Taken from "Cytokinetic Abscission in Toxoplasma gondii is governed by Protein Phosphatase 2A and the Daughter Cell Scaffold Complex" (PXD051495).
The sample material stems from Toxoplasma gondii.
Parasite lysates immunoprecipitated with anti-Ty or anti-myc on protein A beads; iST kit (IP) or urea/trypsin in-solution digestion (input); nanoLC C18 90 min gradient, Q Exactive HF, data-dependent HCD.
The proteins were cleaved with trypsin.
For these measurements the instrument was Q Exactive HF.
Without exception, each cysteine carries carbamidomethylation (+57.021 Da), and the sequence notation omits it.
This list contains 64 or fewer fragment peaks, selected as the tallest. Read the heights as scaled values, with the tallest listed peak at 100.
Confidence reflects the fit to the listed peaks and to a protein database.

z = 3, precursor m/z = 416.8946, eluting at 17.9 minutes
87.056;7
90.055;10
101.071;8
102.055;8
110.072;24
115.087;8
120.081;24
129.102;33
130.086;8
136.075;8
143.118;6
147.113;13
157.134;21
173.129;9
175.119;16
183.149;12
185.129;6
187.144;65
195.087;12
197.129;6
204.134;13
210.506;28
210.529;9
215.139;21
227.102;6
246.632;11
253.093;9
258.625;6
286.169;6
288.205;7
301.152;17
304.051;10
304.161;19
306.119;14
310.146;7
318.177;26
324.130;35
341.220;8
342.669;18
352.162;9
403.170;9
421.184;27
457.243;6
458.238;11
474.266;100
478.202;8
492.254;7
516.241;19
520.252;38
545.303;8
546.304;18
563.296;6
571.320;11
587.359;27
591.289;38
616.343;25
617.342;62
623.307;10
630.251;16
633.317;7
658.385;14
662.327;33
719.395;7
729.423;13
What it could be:
  HGEPVAAIGVNGK (99%)
Mods: none
Theoretical neutral mass: 1247.6622 Da
Mass error: -0.2 ppm
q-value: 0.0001
Measured neutral mass: 1247.662 Da
Fragment annotation:
87.056  immonium N
102.055  immonium E
110.072  immonium H
129.102  y1-H2O
130.086  y1-NH3
147.113  y1
157.134  AI-CO internal
185.129  AI internal
195.087  b2
197.129  PV internal
204.134  y2
227.102  EP internal
301.152  y3-NH3
306.119  b3-H2O
318.177  y3
324.130  b3
341.220  AIGV internal
403.170  b4-H2O
421.184  b4
457.243  y5-NH3
474.266  y5
492.254  a5
520.252  b5
563.296  a6
591.289  b6
658.385  y7
662.327  b7
729.423  y8